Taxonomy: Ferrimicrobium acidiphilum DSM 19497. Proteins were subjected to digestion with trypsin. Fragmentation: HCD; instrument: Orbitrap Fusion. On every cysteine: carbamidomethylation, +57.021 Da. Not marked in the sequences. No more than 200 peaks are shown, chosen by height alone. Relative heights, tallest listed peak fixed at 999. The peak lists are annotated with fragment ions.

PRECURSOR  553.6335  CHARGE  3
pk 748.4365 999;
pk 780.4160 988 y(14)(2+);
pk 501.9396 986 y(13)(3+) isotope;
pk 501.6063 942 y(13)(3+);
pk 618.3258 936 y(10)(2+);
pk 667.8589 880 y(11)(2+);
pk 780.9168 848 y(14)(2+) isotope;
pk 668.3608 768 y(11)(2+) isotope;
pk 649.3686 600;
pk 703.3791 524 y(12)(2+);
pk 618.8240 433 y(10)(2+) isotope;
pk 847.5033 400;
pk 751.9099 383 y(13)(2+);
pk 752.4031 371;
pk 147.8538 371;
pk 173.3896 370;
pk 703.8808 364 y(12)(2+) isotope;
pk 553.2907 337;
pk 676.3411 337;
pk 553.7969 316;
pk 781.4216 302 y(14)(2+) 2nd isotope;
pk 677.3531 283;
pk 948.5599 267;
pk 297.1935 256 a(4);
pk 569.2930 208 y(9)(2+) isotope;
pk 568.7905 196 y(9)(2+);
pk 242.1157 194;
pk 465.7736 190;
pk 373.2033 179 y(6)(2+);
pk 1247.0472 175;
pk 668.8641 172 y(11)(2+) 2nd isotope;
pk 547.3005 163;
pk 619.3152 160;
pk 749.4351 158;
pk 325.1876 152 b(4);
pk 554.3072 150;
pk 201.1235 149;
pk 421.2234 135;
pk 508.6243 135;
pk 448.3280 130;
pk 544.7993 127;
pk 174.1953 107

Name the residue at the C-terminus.
Arginine, symbol R.

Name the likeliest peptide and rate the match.
* VGPAVVYLDDREVAR (prob. 99%)